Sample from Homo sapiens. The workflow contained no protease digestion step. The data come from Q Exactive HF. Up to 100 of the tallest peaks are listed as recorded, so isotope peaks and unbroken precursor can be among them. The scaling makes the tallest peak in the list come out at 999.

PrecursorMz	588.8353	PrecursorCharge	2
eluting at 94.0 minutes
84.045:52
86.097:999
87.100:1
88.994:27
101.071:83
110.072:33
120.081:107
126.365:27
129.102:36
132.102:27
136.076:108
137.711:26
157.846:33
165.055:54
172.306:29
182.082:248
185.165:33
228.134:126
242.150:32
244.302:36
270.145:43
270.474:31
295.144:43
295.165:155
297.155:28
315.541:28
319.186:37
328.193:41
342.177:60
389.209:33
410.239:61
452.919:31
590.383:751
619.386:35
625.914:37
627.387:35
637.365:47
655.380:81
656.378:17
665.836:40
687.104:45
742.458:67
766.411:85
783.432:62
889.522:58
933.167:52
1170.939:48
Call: VQNLSLQVLY (confidence 0.99)
Mods: none
Elemental formula: C54H89N13O16
Precursor mass error: +0.9 ppm
Bond coverage: 6 of 9
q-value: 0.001
From protein: Sphingosine-1-phosphate phosphatase 2 (SGPP2, Q8IWX5)
Species: Homo sapiens
Marked peaks: 86.097 -> L/I immonium | 182.082 -> y1 | 295.165 -> y2 | 228.134 -> b2 | 136.076 -> Y immonium | 766.411 -> b7-NH3 | 101.071 -> Q immonium | 655.380 -> b6 | 783.432 -> b7 | 342.177 -> b3 | 84.045 -> Q-NH3 immonium | 637.365 -> b6-H2O | 627.387 -> a6 | 242.150 -> int. LQ | 656.378 -> b6 M+1 | 87.100 -> L/I immonium M+1